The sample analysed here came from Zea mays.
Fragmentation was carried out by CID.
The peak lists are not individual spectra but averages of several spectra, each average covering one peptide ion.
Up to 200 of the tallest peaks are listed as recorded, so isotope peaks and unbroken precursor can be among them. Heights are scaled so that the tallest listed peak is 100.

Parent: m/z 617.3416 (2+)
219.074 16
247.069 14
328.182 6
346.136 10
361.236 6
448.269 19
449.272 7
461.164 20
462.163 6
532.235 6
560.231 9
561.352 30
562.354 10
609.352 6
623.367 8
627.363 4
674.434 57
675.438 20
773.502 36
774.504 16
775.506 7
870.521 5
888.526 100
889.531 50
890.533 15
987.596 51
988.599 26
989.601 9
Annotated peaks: 219.074 a(2); 247.069 b(2); 328.182 internal-DVI; 346.136 b(3); 361.236 y(3); 448.269 y(4); 449.272 y(4) iso1; 461.164 b(4); 462.163 b(4) iso1; 532.235 a(5); 560.231 b(5); 561.352 y(5); 562.354 y(5) iso1; 674.434 y(6); 675.438 y(6) iso1; 773.502 y(7); 774.504 y(7) iso1; 775.506 y(7) iso2; 870.521 y(8)-H2O; 888.526 y(8); 889.531 y(8) iso1; 890.533 y(8) iso2; 987.596 y(9); 988.599 y(9) iso1; 989.601 y(9) iso2
Peptide call: DMVDVILSLTK, 0.99
Modified residues: none
Formula: C54H96N12O18S
Cleavages seen: 7 of 10
Order not fixed by the main ion series: D1-M2, L9-K11